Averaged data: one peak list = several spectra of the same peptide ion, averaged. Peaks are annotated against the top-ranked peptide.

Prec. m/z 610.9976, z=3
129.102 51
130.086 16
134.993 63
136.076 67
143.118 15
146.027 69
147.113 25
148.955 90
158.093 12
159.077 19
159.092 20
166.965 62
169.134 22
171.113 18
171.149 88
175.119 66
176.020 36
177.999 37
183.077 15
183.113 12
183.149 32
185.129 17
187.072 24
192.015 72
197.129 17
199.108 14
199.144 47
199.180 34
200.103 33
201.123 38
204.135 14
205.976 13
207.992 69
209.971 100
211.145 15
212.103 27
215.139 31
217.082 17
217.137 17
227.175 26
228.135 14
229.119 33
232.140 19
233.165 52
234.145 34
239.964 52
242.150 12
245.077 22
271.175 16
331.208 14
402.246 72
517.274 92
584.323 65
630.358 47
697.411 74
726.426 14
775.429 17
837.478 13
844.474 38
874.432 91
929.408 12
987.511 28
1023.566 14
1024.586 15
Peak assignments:
m/z 158.093: y1-NH3
m/z 175.119: y1
m/z 183.113: b2-NH3
m/z 228.135: int. AVG
m/z 232.140: y2
m/z 271.175: b3
m/z 331.208: y3
m/z 402.246: y4
m/z 517.274: y5
m/z 584.323: b6
m/z 630.358: y6
m/z 697.411: b7
m/z 844.474: b8
m/z 874.432: y8
m/z 987.511: y9
Candidate peptides:
1. KAAPCIIFIDEIDAVGR [near certain]
Formula: C82H135N21O24S
Bond coverage: 11 of 16
From protein: ATP-dependent zinc metalloprotease FtsH (ftsH, P0AAI3)
Location: 242-258
Order taken from the database: K1-A3, P4-I6, D10-E11

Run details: organism=Escherichia coli. Frag. method: HCD.